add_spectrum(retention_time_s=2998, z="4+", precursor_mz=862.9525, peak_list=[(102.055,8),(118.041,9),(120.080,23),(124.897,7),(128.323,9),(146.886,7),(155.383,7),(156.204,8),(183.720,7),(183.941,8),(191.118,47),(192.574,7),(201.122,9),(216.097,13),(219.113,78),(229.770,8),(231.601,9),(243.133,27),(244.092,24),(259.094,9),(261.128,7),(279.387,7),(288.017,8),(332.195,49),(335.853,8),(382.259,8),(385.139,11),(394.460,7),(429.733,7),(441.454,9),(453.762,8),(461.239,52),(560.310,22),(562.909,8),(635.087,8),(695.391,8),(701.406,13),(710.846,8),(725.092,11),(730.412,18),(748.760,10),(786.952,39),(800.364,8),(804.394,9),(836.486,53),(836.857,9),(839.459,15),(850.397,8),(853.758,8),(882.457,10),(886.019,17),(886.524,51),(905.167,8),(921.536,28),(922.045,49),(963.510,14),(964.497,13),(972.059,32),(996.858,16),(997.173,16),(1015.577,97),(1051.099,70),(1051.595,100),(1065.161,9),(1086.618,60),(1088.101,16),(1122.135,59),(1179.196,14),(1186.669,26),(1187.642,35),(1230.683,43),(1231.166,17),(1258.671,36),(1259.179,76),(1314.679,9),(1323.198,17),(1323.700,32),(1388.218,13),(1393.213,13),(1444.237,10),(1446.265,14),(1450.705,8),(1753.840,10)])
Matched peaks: immonium E = 102.055 | immonium F = 120.080 | a(2) = 191.118 | internal SL = 201.122 | internal NE-CO = 216.097 | b(2) = 219.113 | internal LE = 243.133 | internal NE = 244.092 | internal EE = 259.094 | b(3) = 332.195 | b(4) = 461.239 | b(5) = 560.310 | y(13)(2+) = 730.412 | y(14)(2+) = 786.952 | y(15)(2+) = 836.486 | y(25)(3+) = 839.459 | y(26)(3+) = 882.457 | y(16)(2+) = 886.019 | y(16)(2+) M+1 = 886.524 | y(17)(2+) = 921.536 | y(17)(2+) M+1 = 922.045 | y(28)(3+) = 963.510 | y(18)(2+) = 972.059 | y(19)(2+) = 1015.577 | y(20)(2+) = 1051.099 | y(20)(2+) M+1 = 1051.595 | y(21)(2+) = 1086.618 | y(22)(2+) = 1122.135 | y(23)(2+) = 1186.669 | y(25)(2+) = 1258.671 | y(25)(2+) M+1 = 1259.179 | y(26)-NH3(2+) = 1314.679 | y(26)(2+) = 1323.198 | y(26)(2+) M+1 = 1323.700
Candidate: AFLEVNEEGSEAAASTAVVIAGRSLNPNRVTFK as its M+1 isotope (prob. 90%)
Mods: none; Monoisotopic mass: 3446.7794 Da; Bonds covered: 17 of 32; From protein: Antithrombin-III (SERPINC1, P01008); Measured neutral mass: 3447.781 Da (M+1 peak)

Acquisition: Material from Homo sapiens was analysed. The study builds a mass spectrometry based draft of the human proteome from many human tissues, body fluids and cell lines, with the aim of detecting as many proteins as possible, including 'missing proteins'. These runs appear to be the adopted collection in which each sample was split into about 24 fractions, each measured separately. Proteolysis: trypsin. These are HCD spectra.